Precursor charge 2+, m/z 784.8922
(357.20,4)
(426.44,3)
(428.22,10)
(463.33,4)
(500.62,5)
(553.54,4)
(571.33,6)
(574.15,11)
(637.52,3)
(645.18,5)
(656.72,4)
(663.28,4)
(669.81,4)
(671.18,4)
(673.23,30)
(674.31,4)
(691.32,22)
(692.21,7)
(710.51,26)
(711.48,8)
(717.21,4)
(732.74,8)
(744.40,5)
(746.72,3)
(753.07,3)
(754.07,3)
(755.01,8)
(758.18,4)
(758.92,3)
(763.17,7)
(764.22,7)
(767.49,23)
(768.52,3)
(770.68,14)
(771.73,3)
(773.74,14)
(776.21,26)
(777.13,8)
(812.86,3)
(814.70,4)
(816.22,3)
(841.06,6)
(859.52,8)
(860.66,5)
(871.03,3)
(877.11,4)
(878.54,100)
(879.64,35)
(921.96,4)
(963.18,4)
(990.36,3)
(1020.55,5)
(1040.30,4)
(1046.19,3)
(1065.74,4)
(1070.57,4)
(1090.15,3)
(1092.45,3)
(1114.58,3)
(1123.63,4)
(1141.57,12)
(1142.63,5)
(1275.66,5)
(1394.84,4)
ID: EVTM(ox)DVPAPNAPGVR
Confidence: secure
Elemental formula: C66H109N19O23S; Calculated mass: 1567.7664 Da; Matched intensity: 58%; Protein match: Cytosolic phospholipase A2 delta (PLA2G4D, Q86XP0); Species: Homo sapiens; Residues the ladder does not order: E1-V6, P7-A8, P9-N10, P12-V14
Identified fragments: 878.54 is y9 | 879.64 is y9 13C | 673.23 is b6-H2O | 710.51 is y7 | 776.21 is precursor-H2O 2+ | 691.32 is b6 | 1141.57 is b11 | 574.15 is b5-H2O | 428.22 is y4 | 859.52 is b8 | 711.48 is y7 13C | 692.21 is b6 13C | 1142.63 is b11 13C | 860.66 is b8 13C | 663.28 is a6 | 1394.84 is b14 | 1123.63 is b11-H2O | 1070.57 is b10

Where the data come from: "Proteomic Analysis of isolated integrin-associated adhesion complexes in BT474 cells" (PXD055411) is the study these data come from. Material from Homo sapiens was analysed. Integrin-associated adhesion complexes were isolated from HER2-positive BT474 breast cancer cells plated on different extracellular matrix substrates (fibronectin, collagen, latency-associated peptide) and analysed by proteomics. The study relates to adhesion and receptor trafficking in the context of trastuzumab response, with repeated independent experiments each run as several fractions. MS used: LTQ FT. Fragments were measured at unit resolution, so match them within 0.5 m/z.